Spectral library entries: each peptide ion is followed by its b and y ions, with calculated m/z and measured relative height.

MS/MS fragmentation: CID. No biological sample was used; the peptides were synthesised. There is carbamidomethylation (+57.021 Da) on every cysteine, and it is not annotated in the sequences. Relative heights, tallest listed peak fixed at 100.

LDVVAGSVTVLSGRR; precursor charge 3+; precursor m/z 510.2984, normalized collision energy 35
166.114 (1%) y2++
175.119 (1%) y1+
194.624 (1%) y3++
229.118 (15%) b2+
238.140 (1%) y4++
294.682 (1%) y5++
328.187 (16%) b3+
344.217 (1%) y6++
388.242 (1%) y3+
394.741 (1%) y7++
427.255 (9%) b4+
444.275 (1%) y8++
475.274 (1%) y4+
487.791 (3%) y9++
498.292 (10%) b5+
516.301 (6%) y10++
551.820 (63%) y11++
555.314 (1%) b6+
588.358 (1%) y5+
601.354 (100%) y12++
642.346 (1%) b7+
650.888 (69%) y13++
687.426 (1%) y6+
708.402 (25%) y14++
741.414 (1%) b8+
788.474 (1%) y7+
887.542 (1%) y8+
1054.614 (1%) b11+

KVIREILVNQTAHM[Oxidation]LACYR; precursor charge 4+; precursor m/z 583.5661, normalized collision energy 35
171.131 (1%) b3++
175.119 (3%) y1+
228.171 (1%) b2+
247.166 (1%) b6+++
249.182 (2%) b4++
284.860 (1%) b7+++
285.129 (1%) y4++
313.703 (1%) b5++
317.883 (1%) b8+++
338.182 (3%) y2+
341.255 (2%) b3+
341.671 (2%) y5++
346.493 (1%) y8+++
370.245 (6%) b6++
380.176 (1%) y9+++
415.188 (5%) y6++
426.787 (9%) b7++
432.266 (1%) b11+++
455.945 (2%) b12+++
460.876 (4%) y11+++
476.321 (18%) b8++
483.718 (17%) y7++
493.899 (6%) y12+++
497.356 (2%) b4+
498.213 (10%) y3+
501.632 (11%) b13+++
519.236 (7%) y8++
531.594 (5%) y13+++
533.343 (7%) b9++
550.643 (16%) b14+++
569.250 (34%) y4+
569.289 (34%) y14+++
588.338 (3%) b15+++
597.372 (6%) b10++
612.017 (4%) b16+++
612.303 (4%) y15+++
626.398 (7%) b5+
633.790 (9%) y10++
647.896 (6%) b11++
664.336 (6%) y16+++
665.361 (4%) b17+++
682.334 (29%) y5+
683.414 (13%) b12++
690.811 (55%) y11++
702.031 (45%) y17+++
735.054 (100%) y18+++
739.482 (9%) b6+
740.345 (35%) y12++
751.944 (5%) b13++
796.887 (16%) y13++
825.461 (2%) b14++
829.370 (8%) y6+
852.567 (6%) b7+
853.429 (5%) y14++
917.522 (2%) b16++
917.951 (2%) y15++
951.635 (3%) b8+
966.428 (3%) y7+
997.537 (1%) b17++
1037.466 (2%) y8+
1052.543 (1%) y17++
1065.678 (1%) b9+
1102.077 (1%) y18++
1138.513 (1%) y9+
1365.821 (1%) b12+
1380.615 (1%) y11+
1705.851 (1%) y14+

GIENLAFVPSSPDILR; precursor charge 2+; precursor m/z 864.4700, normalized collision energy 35
288.203 (1%) y2+
300.155 (1%) b3+
401.287 (1%) y3+
414.198 (1%) b4+
442.745 (1%) y8++
492.280 (1%) y9++
516.314 (1%) y4+
527.282 (3%) b5+
565.814 (1%) y10++
598.320 (4%) b6+
601.332 (1%) y11++
613.367 (4%) y5+
700.399 (3%) y6+
745.388 (7%) b7+
779.417 (1%) y14++
787.431 (1%) y7+
835.959 (1%) y15++
844.456 (41%) b8+
884.484 (100%) y8+
941.509 (1%) b9+
983.552 (21%) y9+
1028.541 (1%) b10+
1115.573 (2%) b11+
1130.620 (17%) y10+
1201.658 (10%) y11+
1212.626 (1%) b12+
1314.742 (1%) y12+
1327.653 (1%) b13+
1428.785 (1%) y13+
1440.737 (1%) b14+
1553.821 (1%) b15+
1557.827 (1%) y14+

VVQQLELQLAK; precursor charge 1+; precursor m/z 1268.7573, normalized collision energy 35
455.261 (8%) b4+
459.293 (15%) y4+
568.345 (22%) b5+
572.377 (27%) y5+
697.388 (42%) b6+
701.419 (25%) y6+
810.472 (61%) b7+
814.503 (16%) y7+
938.531 (63%) b8+
942.562 (8%) y8+
1051.615 (100%) b9+
1070.620 (16%) y9+
1122.652 (43%) b10+
1169.689 (3%) y10+

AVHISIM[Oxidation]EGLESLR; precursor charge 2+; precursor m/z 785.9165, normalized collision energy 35
288.203 (1%) y2+
308.172 (12%) b3+
375.235 (13%) y3+
402.217 (3%) y7++
421.256 (10%) b4+
449.229 (2%) b8++
504.278 (6%) y4+
508.288 (5%) b5+
532.276 (3%) y9++
534.281 (2%) b10++
617.362 (6%) y5+
621.372 (10%) b6+
632.334 (2%) y11++
642.319 (2%) b12++
674.383 (11%) y6+
700.864 (48%) y12++
750.398 (15%) y13++
768.407 (100%) b7+
803.426 (7%) y7+
897.450 (4%) b8+
950.461 (8%) y8+
954.471 (2%) b9+
1063.545 (8%) y9+
1067.555 (4%) b10+
1150.577 (39%) y10+
1196.598 (13%) b11+
1263.661 (10%) y11+
1283.630 (2%) b12+
1396.714 (2%) b13+
1400.720 (1%) y12+

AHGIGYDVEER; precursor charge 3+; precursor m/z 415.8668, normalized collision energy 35
152.584 (1%) y2++
175.119 (3%) y1+
190.108 (1%) b4++
209.103 (1%) b2+
217.106 (4%) y3++
218.619 (1%) b5++
266.640 (35%) y4++
300.150 (9%) b6++
304.162 (22%) y2+
324.153 (21%) y5++
357.664 (50%) b7++
379.209 (2%) b4+
405.685 (2%) y6++
407.198 (79%) b8++
433.204 (100%) y3+
434.196 (17%) y7++
436.230 (2%) b5+
471.719 (13%) b9++
519.249 (1%) y9++
532.273 (26%) y4+
536.241 (2%) b10++
587.778 (1%) y10++
599.294 (15%) b6+
647.299 (9%) y5+
714.321 (33%) b7+
810.363 (1%) y6+
813.389 (4%) b8+
867.384 (1%) y7+
942.432 (1%) b9+

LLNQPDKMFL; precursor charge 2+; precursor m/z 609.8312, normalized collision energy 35
227.175 (3%) b2+
279.170 (18%) y2+
327.170 (1%) y5++
341.218 (16%) b3+
405.229 (1%) b7++
410.211 (2%) y3+
469.277 (17%) b4+
470.750 (8%) b8++
496.747 (10%) y8++
538.306 (3%) y4+
544.284 (100%) b9++
553.289 (9%) y9++
566.330 (5%) b5+
653.333 (1%) y5+
681.357 (1%) b6+
750.385 (32%) y6+
809.452 (5%) b7+
878.444 (3%) y7+
940.492 (37%) b8+
992.487 (9%) y8+
1087.560 (19%) b9+
1105.571 (1%) y9+

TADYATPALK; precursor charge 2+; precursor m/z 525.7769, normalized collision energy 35
173.092 (18%) b2+
260.197 (4%) y2+
265.171 (1%) y5++
288.119 (26%) b3+
331.234 (1%) y3+
382.221 (1%) y7++
428.287 (23%) y4+
439.735 (10%) y8++
451.182 (17%) b4+
475.253 (3%) y9++
529.334 (1%) y5+
600.372 (56%) y6+
623.267 (11%) b6+
720.320 (1%) b7+
763.435 (35%) y7+
791.357 (12%) b8+
878.462 (100%) y8+
904.441 (9%) b9+
949.499 (1%) y9+

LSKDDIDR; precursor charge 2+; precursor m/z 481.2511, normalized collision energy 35
175.119 (15%) y1+
201.123 (6%) b2+
280.140 (1%) b5++
290.146 (4%) y2+
317.146 (1%) y5++
329.218 (4%) b3+
381.193 (100%) y6++
394.195 (1%) b7++
403.230 (27%) y3+
424.709 (85%) y7++
444.245 (13%) b4+
518.257 (25%) y4+
559.272 (18%) b5+
633.284 (83%) y5+
672.356 (3%) b6+
761.379 (28%) y6+
787.383 (19%) b7+
848.411 (13%) y7+

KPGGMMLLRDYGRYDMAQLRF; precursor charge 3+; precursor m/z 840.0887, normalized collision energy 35
282.169 (1%) y4++
283.176 (1%) b3+
317.687 (1%) y5++
322.187 (1%) y2+
340.198 (1%) b4+
358.185 (1%) b7++
383.207 (1%) y6++
435.271 (1%) y3+
471.238 (1%) b5+
522.253 (1%) y8++
550.291 (2%) b10++
563.330 (1%) y4+
600.303 (2%) y9++
602.279 (1%) b6+
628.814 (2%) y10++
634.367 (2%) y5+
660.334 (1%) b12++
710.346 (100%) y11++
715.363 (1%) b7+
738.384 (4%) b13++
765.408 (40%) y6+
819.916 (9%) b14++
828.447 (8%) b8+
877.429 (33%) b15++
880.435 (3%) y7+
978.468 (2%) b17++
984.548 (3%) b9+
1024.514 (2%) y16++
1042.497 (2%) b18++
1043.498 (7%) y8+
1090.034 (1%) y17++
1099.039 (2%) b19++
1099.575 (42%) b10+
1118.545 (2%) y18++
1147.056 (1%) y19++
1177.090 (2%) b20++
1195.582 (5%) y20++
1199.599 (1%) y9+
1256.620 (1%) y10+
1262.638 (1%) b11+
1319.660 (1%) b12+
1419.684 (1%) y11+
1475.761 (1%) b13+
1534.711 (1%) y12+
1638.824 (1%) b14+

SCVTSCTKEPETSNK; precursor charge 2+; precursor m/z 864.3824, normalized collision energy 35
248.070 (3%) b2+
261.156 (2%) y2+
347.138 (4%) b3+
348.188 (6%) y3+
448.186 (2%) b4+
449.235 (25%) y4+
517.262 (2%) y9++
535.218 (2%) b5+
578.278 (10%) y5+
640.268 (12%) b11++
640.793 (12%) y11++
675.331 (100%) y6+
690.792 (1%) b12++
691.317 (12%) y12++
734.308 (3%) b13++
740.851 (16%) y13++
791.330 (2%) b14++
796.296 (5%) b7+
804.373 (29%) y7+
820.866 (5%) y14++
924.391 (9%) b8+
932.468 (14%) y8+
1033.516 (17%) y9+
1053.434 (72%) b9+
1150.487 (2%) b10+
1193.547 (20%) y10+
1279.529 (18%) b11+
1280.579 (27%) y11+
1380.577 (7%) b12+
1381.626 (24%) y12+
1581.652 (4%) b14+

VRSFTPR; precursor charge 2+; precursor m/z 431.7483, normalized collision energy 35
175.119 (19%) y1+
256.177 (20%) b2+
272.172 (17%) y2+
296.166 (1%) b5++
304.164 (4%) y5++
343.209 (10%) b3+
344.692 (6%) b6++
382.214 (17%) y6++
490.277 (9%) b4+
520.288 (18%) y4+
591.325 (57%) b5+
607.320 (100%) y5+
688.378 (10%) b6+
763.421 (3%) y6+

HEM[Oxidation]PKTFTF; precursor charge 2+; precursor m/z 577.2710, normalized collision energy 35
166.086 (4%) y1+
256.102 (1%) b4++
267.109 (95%) b2+
267.134 (95%) y2+
320.150 (4%) b5++
322.176 (1%) y5++
370.673 (5%) b6++
370.703 (5%) y6++
414.144 (40%) b3+
414.202 (40%) y3+
444.208 (25%) b7++
444.220 (25%) y7++
494.731 (43%) b8++
508.742 (7%) y8++
511.197 (4%) b4+
515.250 (5%) y4+
639.292 (30%) b5+
643.345 (9%) y5+
740.340 (84%) b6+
740.398 (84%) y6+
887.408 (100%) b7+
887.433 (100%) y7+
988.456 (6%) b8+
1016.476 (26%) y8+